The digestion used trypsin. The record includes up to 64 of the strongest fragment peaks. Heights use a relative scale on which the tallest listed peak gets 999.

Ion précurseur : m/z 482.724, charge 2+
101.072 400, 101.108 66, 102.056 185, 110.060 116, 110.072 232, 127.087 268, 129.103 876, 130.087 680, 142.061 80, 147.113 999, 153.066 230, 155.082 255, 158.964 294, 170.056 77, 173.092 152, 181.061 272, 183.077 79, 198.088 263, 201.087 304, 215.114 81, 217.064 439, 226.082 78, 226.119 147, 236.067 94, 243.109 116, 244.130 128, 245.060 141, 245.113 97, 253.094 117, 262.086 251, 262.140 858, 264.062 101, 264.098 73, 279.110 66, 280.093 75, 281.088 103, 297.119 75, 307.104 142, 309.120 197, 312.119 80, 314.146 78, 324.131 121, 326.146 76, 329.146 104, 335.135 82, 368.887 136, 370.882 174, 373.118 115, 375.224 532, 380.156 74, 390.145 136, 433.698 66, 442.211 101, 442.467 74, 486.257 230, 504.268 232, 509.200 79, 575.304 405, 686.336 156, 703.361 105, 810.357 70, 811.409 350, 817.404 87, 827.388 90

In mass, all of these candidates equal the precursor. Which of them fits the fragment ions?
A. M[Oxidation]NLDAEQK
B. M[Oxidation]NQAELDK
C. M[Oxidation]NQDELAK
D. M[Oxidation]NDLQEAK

B, that is, M[Oxidation]NQAELDK.

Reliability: high
Labelled peaks:
147.113,y1
129.103,y1-H2O
262.140,y2
130.087,y1-NH3
375.224,y3
575.304,y5
101.072,Q immonium
198.088,b2-CH4SO
262.086,b2
504.268,y4
486.257,y4-H2O
102.056,E immonium
686.336,y6-NH3
245.060,b2-NH3
390.145,b3
244.130,y2-H2O
373.118,b3-NH3
703.361,y6
329.146,int(QAE)
245.113,y2-NH3
817.404,y7
314.146,int(NQA)
326.146,b3-CH4SO
101.108,K immonium